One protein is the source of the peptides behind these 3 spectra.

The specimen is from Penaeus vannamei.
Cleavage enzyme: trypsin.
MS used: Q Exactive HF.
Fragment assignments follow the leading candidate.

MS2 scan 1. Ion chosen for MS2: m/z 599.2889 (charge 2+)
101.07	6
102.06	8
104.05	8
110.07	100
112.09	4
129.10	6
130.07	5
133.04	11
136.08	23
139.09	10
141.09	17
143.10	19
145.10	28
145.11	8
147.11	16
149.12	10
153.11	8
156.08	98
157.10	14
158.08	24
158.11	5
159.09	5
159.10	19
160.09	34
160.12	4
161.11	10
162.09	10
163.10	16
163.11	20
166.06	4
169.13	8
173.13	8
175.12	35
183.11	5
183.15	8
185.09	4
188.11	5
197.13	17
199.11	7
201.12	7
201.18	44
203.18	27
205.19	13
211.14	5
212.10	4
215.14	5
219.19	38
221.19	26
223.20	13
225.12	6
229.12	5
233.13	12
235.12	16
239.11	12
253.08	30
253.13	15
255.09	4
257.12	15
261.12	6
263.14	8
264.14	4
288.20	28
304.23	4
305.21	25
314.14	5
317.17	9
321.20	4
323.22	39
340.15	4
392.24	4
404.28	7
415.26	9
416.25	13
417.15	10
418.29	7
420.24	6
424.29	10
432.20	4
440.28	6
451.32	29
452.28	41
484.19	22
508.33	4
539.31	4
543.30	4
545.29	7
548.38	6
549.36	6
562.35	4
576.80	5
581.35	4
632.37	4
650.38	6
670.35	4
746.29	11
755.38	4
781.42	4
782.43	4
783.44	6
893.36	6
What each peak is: y1 +H (156.08) | y2 +T (257.12) | y3 +C(+57.02) (417.15) | y6 +PTM (746.29) | b1 +(+304.21)-F (452.28) | b3 +PT (650.38) | b4 +M (781.42) | y2-H2O (239.11) | b3-H2O (632.37) | a1 (424.29) | imm(M) (104.05) | imm(H) (110.07) | imm(C(cam)) (133.04)
Peptide: (+304.21)-FPTMC(+57.02)TH (prob. 95%)

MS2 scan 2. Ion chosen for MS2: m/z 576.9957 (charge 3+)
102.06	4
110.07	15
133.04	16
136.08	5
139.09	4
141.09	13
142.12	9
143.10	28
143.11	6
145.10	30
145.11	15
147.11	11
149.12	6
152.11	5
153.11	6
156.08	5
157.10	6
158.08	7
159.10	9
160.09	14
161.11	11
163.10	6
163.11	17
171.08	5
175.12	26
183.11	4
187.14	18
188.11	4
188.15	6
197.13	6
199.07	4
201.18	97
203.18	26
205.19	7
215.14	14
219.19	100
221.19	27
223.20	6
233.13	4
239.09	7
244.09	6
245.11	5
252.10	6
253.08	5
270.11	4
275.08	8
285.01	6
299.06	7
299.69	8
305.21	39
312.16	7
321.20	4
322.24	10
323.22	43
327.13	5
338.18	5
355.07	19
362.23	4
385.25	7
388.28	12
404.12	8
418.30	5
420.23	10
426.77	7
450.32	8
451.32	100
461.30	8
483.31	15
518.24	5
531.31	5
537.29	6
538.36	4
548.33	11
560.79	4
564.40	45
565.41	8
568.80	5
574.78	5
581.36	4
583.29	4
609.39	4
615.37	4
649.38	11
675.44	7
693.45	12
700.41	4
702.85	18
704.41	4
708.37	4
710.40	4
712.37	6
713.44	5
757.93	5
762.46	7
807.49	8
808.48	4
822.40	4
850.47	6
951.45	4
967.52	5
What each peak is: y1 +K(+304.21) (451.32) | y2 +I (564.40) | y3 +E (693.45) | y4 +N (807.49) | y5 +C(+57.02) (967.52) | y6(2+) +K(+304.21) (700.41) | y7(2+) +D (757.93) | b2 +LT (215.14) | b4 +DK(+304.21) (762.46) | b7(2+) +C(+57.02)NE (583.29) | y3-H2O (675.44) | b2-H2O (197.13) | b3-H2O (312.16) | b7-NH3(2+) (574.78) | a2 (187.14) | int. C(+57.02)NE (404.12) | int. TDK(+304.21) (649.38) | int. DK(+304.21)C(+57.02) (708.37) | imm(E) (102.06) | imm(C(cam)) (133.04) | intact tag (305.21) | a2 M+1 (188.15)
Peptide: LTDK(+304.21)C(+57.02)NEIK(+304.21) (prob. 99%)

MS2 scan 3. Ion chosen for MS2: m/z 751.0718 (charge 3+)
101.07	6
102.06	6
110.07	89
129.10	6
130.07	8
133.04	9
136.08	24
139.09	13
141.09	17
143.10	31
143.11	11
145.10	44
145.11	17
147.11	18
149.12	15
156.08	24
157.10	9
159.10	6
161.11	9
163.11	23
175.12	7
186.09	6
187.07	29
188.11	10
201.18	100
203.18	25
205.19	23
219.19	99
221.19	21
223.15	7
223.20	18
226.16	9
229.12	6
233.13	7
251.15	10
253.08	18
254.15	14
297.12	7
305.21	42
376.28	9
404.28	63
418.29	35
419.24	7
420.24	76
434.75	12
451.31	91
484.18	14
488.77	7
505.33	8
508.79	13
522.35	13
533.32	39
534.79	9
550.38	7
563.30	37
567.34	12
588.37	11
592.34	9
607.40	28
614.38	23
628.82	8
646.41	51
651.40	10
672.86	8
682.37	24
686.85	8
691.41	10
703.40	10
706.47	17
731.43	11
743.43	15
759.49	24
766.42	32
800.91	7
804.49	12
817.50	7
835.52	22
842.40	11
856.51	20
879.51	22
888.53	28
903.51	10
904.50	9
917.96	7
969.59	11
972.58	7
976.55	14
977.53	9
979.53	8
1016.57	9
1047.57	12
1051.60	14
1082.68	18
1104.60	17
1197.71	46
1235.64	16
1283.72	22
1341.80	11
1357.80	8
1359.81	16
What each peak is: y1 +K(+304.21) (451.31) | y2 +A (522.35) | y3 +E (651.40) | y4 +D (766.42) | y5 +I (879.51) | y6 +H (1016.57) | y6(2+) (508.79) | b1 +(+304.21)-I (418.29) | b2 +C(+71.04) (592.34) | b3 +V (691.41) | b4 +L (804.49) | b6 +GD (976.55) | b7 +Q (1104.60) | b8 +M (1235.64) | b9(2+) +H (686.85) | b11(2+) +ID (800.91) | y2-NH3 (505.33) | imm(Q) (101.07) | imm(E) (102.06) | imm(H) (110.07)
Peptide: (+304.21)-IC(+71.04)VLGDQMHIDEAK(+304.21) (prob. 90%)

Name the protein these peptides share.
Ribosomal protein (C7M84_018665, A0A3R7PEP7).

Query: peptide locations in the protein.
ICVLGDQMHIDEAK (105-118), FPTMCTH (174-180), LTDKCNEIK (184-192).

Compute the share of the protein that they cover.
30 of the 257 residues, or 12%.